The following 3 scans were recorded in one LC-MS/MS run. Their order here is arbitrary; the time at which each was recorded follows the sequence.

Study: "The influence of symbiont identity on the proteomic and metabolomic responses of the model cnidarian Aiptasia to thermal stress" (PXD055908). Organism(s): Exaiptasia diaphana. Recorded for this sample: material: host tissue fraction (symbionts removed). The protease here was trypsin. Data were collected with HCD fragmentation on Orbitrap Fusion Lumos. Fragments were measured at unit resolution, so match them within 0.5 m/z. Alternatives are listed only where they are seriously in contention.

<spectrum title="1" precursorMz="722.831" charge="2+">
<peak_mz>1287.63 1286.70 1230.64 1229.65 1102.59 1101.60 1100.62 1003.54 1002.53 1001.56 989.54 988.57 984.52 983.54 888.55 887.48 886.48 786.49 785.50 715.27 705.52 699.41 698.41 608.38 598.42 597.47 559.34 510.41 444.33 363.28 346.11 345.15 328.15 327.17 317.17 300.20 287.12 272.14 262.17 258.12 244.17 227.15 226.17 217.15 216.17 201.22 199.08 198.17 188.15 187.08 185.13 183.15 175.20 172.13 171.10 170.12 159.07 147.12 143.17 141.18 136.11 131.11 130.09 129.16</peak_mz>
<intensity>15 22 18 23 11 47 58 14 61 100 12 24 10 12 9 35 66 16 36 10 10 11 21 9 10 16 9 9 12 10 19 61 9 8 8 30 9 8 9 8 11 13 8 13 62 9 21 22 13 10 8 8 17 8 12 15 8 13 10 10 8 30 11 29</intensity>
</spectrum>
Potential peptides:
1. (cam)-TGEVDTSTSFTSR (confidence 0.85)
What each peak is: {"175.20": "y1", "262.17": "y2", "363.28": "y3", "510.41": "y4", "597.47": "y5", "698.41": "y6", "785.50": "y7", "886.48": "y8", "1001.56": "y9", "1100.62": "y10", "1229.65": "y11", "1286.70": "y12", "159.07": "b1", "216.17": "b2", "345.15": "b3", "444.33": "b4", "559.34": "b5", "244.17": "y2-H2O", "983.54": "y9-H2O", "198.17": "b2-H2O", "327.17": "b3-H2O", "131.11": "a1", "188.15": "a2", "317.17": "a3", "699.41": "y6 isotope", "786.49": "y7 isotope", "887.48": "y8 isotope", "1002.53": "y9 isotope", "1101.60": "y10 isotope", "1230.64": "y11 isotope", "1287.63": "y12 isotope"}
RT: 25.8 min

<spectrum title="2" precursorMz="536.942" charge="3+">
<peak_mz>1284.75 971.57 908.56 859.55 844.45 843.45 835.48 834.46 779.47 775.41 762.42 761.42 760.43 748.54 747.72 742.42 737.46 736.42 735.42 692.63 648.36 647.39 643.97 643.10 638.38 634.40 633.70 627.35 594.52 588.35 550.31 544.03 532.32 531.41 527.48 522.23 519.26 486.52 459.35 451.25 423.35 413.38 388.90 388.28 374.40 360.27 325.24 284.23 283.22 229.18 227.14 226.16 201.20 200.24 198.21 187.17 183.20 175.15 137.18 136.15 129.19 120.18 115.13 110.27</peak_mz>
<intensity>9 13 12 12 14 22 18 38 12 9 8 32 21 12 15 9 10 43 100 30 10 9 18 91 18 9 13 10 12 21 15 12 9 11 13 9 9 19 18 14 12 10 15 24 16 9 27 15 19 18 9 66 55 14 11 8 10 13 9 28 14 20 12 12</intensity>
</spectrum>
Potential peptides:
1. PQVPTDHVFEVNAR (confidence 0.99)
What each peak is: {"175.15": "y1", "360.27": "y3", "459.35": "y4", "588.35": "y5", "735.42": "y6", "834.46": "y7", "971.57": "y8", "486.52": "y8²⁺", "544.03": "y9²⁺", "594.52": "y10²⁺", "1284.75": "y11", "643.10": "y11²⁺", "692.63": "y12²⁺", "226.16": "b2", "325.24": "b3", "638.38": "b6", "775.41": "b7", "388.28": "b7²⁺", "229.18": "y2-NH3", "198.21": "a2", "120.18": "immonium F", "736.42": "y6 isotope", "835.48": "y7 isotope"}
RT: 47.2 min

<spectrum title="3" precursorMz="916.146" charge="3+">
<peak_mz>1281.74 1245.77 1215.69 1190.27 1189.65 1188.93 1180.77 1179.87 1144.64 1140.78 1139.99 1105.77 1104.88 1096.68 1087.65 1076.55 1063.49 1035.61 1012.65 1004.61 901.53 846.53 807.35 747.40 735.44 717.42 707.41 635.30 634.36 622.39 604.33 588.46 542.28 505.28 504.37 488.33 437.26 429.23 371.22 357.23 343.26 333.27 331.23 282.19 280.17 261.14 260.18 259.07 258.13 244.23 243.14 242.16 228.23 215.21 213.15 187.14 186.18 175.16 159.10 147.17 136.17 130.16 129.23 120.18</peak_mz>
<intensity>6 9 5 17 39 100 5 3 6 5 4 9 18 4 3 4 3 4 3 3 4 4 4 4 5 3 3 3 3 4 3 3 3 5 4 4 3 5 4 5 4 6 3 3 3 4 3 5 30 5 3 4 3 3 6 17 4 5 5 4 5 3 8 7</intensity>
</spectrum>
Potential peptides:
1. DAAIPAPSLIRPLPEETEVLEGDSAR (confidence 0.99)
What each peak is: {"175.16": "y1", "333.27": "y3", "505.28": "y5", "634.36": "y6", "747.40": "y7", "846.53": "y8", "1076.55": "y10", "1012.65": "y18²⁺", "1104.88": "y20²⁺", "1188.93": "y22²⁺", "187.14": "b2", "258.13": "b3", "371.22": "b4", "228.23": "y2-H2O", "1087.65": "b11-H2O", "159.10": "a2", "343.26": "a4"}
RT: 63.9 min